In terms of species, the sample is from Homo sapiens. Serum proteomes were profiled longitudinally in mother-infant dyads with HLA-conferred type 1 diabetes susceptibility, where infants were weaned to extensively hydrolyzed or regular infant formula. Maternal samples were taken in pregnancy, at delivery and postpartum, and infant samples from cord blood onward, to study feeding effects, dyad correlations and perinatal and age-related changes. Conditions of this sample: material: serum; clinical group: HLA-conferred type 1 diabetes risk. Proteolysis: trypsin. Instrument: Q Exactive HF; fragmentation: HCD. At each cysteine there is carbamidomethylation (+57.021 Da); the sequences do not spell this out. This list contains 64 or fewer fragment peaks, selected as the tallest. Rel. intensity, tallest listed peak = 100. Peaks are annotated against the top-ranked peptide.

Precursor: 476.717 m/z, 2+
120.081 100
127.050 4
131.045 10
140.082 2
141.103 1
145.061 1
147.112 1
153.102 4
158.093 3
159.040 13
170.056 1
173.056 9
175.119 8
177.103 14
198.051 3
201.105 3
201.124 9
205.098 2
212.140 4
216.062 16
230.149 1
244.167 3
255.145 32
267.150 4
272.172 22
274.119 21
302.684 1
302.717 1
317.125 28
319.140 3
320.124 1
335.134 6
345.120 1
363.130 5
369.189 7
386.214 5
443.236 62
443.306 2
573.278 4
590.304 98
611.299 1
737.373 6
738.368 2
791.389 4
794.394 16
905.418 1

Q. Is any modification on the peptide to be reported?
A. Yes; carbamylation on the N-terminus.

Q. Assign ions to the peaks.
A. imm F 120.081; y5 590.304; y4 443.236; y2-NH3 255.145; y2 272.172; y7 794.394; b2 216.062; internal GF-CO 177.103; b1 159.040; a1 131.045; y1 175.119; y6++ 369.189; a3 335.134; y6 737.373; b3 363.130; y3 386.214; y5-NH3 573.278; b2-H2O 198.051; y1-NH3 158.093; internal FGN 319.140; internal GF 205.098; b3-H2O 345.120

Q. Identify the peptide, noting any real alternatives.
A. [Carbamyl]-DGFFGNPR - 90%

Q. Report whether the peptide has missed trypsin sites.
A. The peptide contains none.

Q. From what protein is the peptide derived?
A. Immunoglobulin heavy constant mu (IGHM, P01871), residues 121 to 128 (other genes whose proteins hold it: 1).

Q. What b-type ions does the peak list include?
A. b1, b2 and b3.